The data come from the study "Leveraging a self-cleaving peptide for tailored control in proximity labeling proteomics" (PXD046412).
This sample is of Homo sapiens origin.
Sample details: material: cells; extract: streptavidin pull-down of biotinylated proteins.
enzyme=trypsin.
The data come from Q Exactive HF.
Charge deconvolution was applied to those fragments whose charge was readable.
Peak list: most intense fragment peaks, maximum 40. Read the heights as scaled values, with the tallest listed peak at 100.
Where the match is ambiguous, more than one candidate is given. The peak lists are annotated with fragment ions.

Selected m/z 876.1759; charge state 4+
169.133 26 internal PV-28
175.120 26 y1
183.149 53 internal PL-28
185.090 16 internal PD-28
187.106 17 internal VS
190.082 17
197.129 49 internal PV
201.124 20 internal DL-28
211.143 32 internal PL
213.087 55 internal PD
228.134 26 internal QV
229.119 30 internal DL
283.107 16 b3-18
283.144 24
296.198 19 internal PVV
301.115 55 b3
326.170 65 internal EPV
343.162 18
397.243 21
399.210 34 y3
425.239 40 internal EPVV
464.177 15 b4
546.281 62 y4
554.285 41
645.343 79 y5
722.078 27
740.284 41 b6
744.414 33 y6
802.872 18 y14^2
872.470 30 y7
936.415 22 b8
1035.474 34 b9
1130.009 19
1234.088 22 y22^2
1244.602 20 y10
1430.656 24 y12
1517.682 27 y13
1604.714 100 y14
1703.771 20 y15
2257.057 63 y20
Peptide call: DGQYFEPVVPLPDLVEVSSGEENEQVVFSHR, probability 0.99
Precursor mass error: +0.3 ppm
Intensity explained: 88%
Residues whose order the peaks leave open: D1-Q3, F5-E6, P7-V8, P10-L11, P12-E16, G20-E21, E22-E24, S29-H30